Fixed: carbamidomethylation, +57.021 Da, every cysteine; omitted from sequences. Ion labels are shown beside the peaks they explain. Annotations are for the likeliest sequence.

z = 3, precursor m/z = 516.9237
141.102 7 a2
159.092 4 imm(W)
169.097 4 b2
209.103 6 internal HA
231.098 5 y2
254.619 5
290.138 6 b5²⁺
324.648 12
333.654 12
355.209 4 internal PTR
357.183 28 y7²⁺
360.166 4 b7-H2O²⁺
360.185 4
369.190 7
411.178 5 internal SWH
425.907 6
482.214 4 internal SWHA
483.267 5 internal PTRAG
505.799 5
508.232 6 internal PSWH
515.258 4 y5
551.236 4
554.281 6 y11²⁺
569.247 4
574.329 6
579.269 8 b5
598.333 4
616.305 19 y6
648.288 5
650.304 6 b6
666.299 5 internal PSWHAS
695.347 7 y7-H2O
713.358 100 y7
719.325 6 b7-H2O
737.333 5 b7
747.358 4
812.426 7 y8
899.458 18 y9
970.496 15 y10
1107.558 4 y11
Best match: APSWHASVPTRAGPD
Match confidence: 0.99
Mods: none | Formula: C68H101N21O21 | Theoretical neutral mass: 1547.7481 Da | Mass error: +0.8 ppm | Matched intensity: 79% | Backbone bonds with an ion: 9 of 14 | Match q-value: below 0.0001 | Organism: Mus musculus

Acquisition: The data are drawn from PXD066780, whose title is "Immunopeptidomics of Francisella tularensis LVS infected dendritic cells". There was no protease digestion in this experiment. What were the spectra measured on? Q Exactive.